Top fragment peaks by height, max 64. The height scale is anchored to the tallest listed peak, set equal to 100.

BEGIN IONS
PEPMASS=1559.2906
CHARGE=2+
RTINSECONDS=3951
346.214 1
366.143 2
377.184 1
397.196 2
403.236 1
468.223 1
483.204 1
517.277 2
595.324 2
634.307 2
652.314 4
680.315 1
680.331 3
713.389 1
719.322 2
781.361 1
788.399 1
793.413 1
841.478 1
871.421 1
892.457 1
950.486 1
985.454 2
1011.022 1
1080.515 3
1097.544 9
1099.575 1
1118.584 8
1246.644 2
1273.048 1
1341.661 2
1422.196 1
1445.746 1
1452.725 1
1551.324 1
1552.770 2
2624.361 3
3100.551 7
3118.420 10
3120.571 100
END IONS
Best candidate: AGFYGGVFANIPVASSFSVQPEVLYNGAGAK (prob. 90%)
Chemical formula: C145H213N35O42; Calculated monoisotopic mass: 3116.5607 Da; Precursor error: +1.9 ppm; Matched intensity: 21%; Observed mass: 3116.567 Da; Order taken from the database: A1-V7, F8-I11, P12-V19, P21-V23, A28-K31
Marked peaks: 346.214 y4 | 403.236 y5 | 517.277 y6 | 680.331 y7 | 793.413 y8 | 1118.584 y11 | 1246.644 y12 | 1011.022 y20 2+ | 652.314 b7 | 1097.544 b11 | 634.307 b7-H2O | 781.361 b8-H2O | 1080.515 b11-NH3 | 377.184 internal-YGGV

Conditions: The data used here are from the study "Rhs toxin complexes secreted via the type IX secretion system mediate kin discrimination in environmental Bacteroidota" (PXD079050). Taxon: Chryseobacterium nematophagum. The digestion used trypsin. Tandem mass spectra were obtained on timsTOF HT.